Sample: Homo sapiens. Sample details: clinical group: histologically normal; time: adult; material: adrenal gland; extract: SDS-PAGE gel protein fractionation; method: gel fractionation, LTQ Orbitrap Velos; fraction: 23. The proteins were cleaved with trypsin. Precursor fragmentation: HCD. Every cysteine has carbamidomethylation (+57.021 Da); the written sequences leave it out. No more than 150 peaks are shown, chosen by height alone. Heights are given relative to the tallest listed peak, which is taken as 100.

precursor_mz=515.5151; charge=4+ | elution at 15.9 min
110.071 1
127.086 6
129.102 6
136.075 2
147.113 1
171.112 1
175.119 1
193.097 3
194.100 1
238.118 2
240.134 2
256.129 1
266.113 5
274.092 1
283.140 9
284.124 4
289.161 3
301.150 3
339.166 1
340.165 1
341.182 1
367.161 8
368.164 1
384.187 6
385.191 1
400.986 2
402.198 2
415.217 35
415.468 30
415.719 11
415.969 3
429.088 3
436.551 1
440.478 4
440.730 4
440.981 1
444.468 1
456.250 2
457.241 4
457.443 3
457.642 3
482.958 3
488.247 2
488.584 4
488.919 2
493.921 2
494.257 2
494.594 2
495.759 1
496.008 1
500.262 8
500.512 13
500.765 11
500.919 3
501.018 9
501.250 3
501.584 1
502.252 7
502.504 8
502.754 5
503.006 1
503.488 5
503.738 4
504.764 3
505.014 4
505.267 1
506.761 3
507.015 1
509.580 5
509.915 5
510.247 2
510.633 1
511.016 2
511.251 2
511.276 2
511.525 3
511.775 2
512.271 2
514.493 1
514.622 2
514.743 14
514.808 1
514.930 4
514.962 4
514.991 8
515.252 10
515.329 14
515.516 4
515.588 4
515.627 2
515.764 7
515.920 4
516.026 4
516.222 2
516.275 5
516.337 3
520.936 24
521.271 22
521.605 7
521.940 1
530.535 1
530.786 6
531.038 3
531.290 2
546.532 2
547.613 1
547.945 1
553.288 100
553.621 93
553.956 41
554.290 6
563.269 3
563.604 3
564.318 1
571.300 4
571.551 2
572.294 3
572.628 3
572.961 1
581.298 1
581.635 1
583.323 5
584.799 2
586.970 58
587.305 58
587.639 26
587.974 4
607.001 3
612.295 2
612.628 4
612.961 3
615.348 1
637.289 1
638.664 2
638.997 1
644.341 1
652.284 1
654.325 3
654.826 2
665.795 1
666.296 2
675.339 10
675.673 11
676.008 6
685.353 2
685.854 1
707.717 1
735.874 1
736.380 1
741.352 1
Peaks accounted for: 175.119 -> y1 +R | 289.161 -> y2 +N | 741.352 -> y6 | 654.325 -> y11++ | 436.551 -> y11+++ | 488.584 -> y12+++ +R | 520.936 -> y13+++ +P | 553.288 -> y14+++ +P | 415.217 -> y14++++ | 586.970 -> y15+++ +T | 440.478 -> y15++++ | 301.150 -> b2 +(+43.01)-EK | 402.198 -> b3 +T | 283.140 -> b2-H2O | 284.124 -> b2-NH3 | 384.187 -> b3-H2O | 511.016 -> parent-H2O++++ | 515.516 -> parent++++ | 385.191 -> b3-H2O M+1 | 415.468 -> y14++++ M+1 | 415.719 -> y14++++ M+2 | 415.969 -> y14++++ M+3 | 440.730 -> y15++++ M+1 | 440.981 -> y15++++ M+2 | 488.919 -> y12+++ M+1 | 515.764 -> parent++++ M+1 | 521.271 -> y13+++ M+1 | 521.605 -> y13+++ M+2 | 521.940 -> y13+++ M+3 | 553.621 -> y14+++ M+1 | 553.956 -> y14+++ M+2 | 554.290 -> y14+++ M+3 | 587.305 -> y15+++ M+1 | 587.639 -> y15+++ M+2 | 587.974 -> y15+++ M+3 | 654.826 -> y11++ M+1
Leading candidate: (+43.01)-EKTPPRPQGQRPEPENR (fairly confident, 95%)
Mods: carbamylation on the N-terminus
Chemical formula: C85H139N31O29
Mass error: -2.0 ppm
Intensity explained: 61%
Backbone bonds with an ion: 8 of 16
From protein: E3 ubiquitin-protein ligase RNF185 (RNF185, Q96GF1)
Protein positions: 104-120
Observed mass: 2058.031 Da